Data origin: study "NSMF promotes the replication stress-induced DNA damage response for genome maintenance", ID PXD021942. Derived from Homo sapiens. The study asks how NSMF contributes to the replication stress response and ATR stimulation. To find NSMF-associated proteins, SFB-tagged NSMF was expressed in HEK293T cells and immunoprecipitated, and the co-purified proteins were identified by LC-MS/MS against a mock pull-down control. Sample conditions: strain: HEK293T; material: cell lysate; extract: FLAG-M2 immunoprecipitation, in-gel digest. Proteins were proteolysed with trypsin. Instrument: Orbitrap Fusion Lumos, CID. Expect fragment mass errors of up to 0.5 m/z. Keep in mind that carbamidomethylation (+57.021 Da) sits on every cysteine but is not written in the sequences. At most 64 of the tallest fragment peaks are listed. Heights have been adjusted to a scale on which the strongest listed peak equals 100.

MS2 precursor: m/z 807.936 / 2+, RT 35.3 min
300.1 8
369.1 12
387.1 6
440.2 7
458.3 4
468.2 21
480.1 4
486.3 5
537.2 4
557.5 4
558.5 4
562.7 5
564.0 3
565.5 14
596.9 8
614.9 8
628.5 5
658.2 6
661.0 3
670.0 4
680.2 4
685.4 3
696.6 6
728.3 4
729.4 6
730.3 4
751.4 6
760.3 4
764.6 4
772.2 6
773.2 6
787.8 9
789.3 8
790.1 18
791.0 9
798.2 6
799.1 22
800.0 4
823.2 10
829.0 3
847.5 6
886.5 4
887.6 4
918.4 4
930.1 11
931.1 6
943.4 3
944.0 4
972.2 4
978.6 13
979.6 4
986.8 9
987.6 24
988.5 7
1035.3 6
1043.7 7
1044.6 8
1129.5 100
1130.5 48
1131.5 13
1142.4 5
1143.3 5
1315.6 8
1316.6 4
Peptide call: unknown
Precursor neutral mass: 1613.857 Da